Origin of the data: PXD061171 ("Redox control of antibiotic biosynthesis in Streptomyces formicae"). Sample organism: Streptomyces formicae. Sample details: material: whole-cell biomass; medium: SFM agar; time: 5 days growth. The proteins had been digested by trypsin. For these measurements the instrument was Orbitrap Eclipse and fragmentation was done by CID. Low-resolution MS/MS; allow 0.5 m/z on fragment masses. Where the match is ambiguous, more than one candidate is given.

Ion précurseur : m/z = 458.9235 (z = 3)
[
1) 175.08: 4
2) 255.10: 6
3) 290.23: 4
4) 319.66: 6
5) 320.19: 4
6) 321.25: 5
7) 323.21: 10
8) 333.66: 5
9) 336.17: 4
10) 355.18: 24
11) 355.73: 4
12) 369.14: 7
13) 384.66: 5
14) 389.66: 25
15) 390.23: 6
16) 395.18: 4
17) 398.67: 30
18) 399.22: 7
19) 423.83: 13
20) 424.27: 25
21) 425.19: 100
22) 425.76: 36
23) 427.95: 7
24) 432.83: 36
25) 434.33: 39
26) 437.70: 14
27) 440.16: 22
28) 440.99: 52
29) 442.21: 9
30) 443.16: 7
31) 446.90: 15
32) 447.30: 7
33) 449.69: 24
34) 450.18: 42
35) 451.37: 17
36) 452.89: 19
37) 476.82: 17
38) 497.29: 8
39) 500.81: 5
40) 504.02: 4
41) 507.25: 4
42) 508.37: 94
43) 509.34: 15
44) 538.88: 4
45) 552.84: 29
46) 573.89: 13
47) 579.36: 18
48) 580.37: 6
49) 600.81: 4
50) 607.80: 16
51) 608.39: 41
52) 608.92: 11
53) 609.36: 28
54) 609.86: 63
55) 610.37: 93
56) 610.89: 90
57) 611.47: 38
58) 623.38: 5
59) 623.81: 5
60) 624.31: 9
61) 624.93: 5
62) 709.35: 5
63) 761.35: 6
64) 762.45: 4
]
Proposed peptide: (+304.21)-DAM(+15.99)ASAGK(+304.21)
Probability: 0.99
Alternative assignments: nothing close
Molecular formula: C45[13C]14H101N11[15N]4O19S | Calculated monoisotopic mass: 1373.7470 Da | Precursor mass error: +1.2 ppm | Bond coverage: 3 of 7 | Source protein: DNA-directed RNA polymerase subunit alpha (rpoA, A0A291QDG2) | Residues: 206-213 | Stretches of unproven order: D1-A4, G7-K8
Marked peaks: 355.18 (b4++); 389.66 (b5-H2O++); 398.67 (b5++); 425.19 (b6-H2O++); 434.33 (b6++); 508.37 (y2); 509.34 (y2 iso1); 579.36 (y3); 580.37 (y3 iso1); 610.37 (a3); 709.35 (b4)